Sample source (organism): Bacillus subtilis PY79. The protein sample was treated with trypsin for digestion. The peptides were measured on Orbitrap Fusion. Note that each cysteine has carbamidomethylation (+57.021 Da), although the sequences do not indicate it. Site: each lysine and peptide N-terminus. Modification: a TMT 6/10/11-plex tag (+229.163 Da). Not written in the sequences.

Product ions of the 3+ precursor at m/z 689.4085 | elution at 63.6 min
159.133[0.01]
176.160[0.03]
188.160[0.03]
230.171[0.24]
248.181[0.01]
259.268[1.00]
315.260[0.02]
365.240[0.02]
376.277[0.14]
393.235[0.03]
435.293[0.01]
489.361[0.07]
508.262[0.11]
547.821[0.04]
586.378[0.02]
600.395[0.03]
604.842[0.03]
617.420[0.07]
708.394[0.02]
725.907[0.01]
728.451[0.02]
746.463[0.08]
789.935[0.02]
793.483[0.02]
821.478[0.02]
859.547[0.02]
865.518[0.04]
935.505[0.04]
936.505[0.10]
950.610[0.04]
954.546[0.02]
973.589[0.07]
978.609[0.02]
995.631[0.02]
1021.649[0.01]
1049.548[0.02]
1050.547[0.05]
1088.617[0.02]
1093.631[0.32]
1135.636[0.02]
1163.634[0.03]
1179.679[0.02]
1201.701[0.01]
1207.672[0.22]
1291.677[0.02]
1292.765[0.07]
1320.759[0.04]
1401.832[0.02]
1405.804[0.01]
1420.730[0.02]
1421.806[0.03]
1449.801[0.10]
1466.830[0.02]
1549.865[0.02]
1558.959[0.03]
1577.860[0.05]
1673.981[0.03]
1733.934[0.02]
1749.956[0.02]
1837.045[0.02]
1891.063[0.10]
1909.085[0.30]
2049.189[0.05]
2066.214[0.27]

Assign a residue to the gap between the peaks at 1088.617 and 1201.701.
The peaks are 113.084 apart, matching leucine or isoleucine (L/I) with residue mass 113.084.

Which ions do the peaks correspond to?
230.171 tag ion | 365.240 a(1) | 376.277 y(1) | 393.235 b(1) | 489.361 y(2) | 508.262 b(2) | 586.378 int(DKL) | 600.395 y(3)-NH3 | 617.420 y(3) | 728.451 y(4)-H2O | 746.463 y(4) | 859.547 y(5) | 865.518 b(3) | 950.610 a(4) | 973.589 y(6) | 978.609 b(4) | 1088.617 y(7) | 1093.631 b(5) | 1179.679 a(6) | 1201.701 y(8) | 1207.672 b(6) | 1292.765 a(7) | 1320.759 b(7) | 1421.806 a(8) | 1449.801 b(8) | 1549.865 a(9) | 1558.959 y(9) | 1577.860 b(9) | 1673.981 y(10) | 2066.214 p

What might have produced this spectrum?
YDKLDNIEQLK, 0.99

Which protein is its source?
Iron(3+)-hydroxamate-binding protein FhuD (fhuD, P37580), residues 143 to 153.

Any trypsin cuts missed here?
No cut occurred after K3, so the count is 1.